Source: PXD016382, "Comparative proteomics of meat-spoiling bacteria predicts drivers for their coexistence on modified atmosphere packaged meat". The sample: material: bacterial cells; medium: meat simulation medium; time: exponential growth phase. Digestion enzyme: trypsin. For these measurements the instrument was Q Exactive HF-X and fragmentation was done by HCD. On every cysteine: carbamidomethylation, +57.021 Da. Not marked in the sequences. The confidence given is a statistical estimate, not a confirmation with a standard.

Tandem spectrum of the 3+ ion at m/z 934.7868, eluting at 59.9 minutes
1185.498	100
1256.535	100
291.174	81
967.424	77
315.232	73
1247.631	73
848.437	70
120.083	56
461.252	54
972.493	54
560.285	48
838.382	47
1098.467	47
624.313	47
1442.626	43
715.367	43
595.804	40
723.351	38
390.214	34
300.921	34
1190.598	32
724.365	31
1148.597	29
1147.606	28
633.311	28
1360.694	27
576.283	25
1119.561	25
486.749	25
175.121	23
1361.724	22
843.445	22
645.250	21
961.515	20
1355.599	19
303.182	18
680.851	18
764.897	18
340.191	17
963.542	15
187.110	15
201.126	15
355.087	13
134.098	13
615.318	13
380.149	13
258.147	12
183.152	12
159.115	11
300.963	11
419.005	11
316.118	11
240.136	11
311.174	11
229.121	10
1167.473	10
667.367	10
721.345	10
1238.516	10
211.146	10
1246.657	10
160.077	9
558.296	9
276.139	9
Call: FREEAPIEFAGISVASMEDFDASQR [99%]
Modified residues: none
Molecular formula: C122H184N32O42S
Theoretical neutral mass: 2801.2967 Da
Error: +14.9 ppm
Cleavages seen: 19 of 24
From protein: Phosphoglucomutase (RAK27_08770, A0AAW9K4Y3)
Residues: 481-505
Species: Carnobacterium maltaromaticum
Identified fragments: 120.083 = immonium F, 159.115 = int. SV-CO, 175.121 = y1, 183.152 = int. PI-CO, 187.110 = int. SV, 201.126 = int. IS, 211.146 = int. PI, 240.136 = int. GIS-H2O, 258.147 = int. GIS, 276.139 = int. FAG, 303.182 = y2, 340.191 = int. PIE, 390.214 = y3, 461.252 = y4, 486.749 = b8++, 558.296 = int. PIEFA, 560.285 = b9++, 576.283 = y5, 595.804 = b10++, 615.318 = int. PIEFAG, 624.313 = b11++, 633.311 = b5, 680.851 = b12++, 715.367 = b13-H2O++, 723.351 = y6, 724.365 = b13++, 764.897 = b14-H2O++, 838.382 = y7, 843.445 = b7, 967.424 = y8, 972.493 = b8, 1098.467 = y9, 1119.561 = b9, 1167.473 = y10-H2O, 1185.498 = y10, 1190.598 = b10, 1238.516 = y11-H2O, 1247.631 = b11, 1256.535 = y11, 1355.599 = y12, 1360.694 = b12, 1442.626 = y13
Probable co-eluting peptide: TYDLEVWIPAQDVYR (2+), giving 380.149 = b3, 721.345 = b6, 848.437 = y7, 1147.606 = y9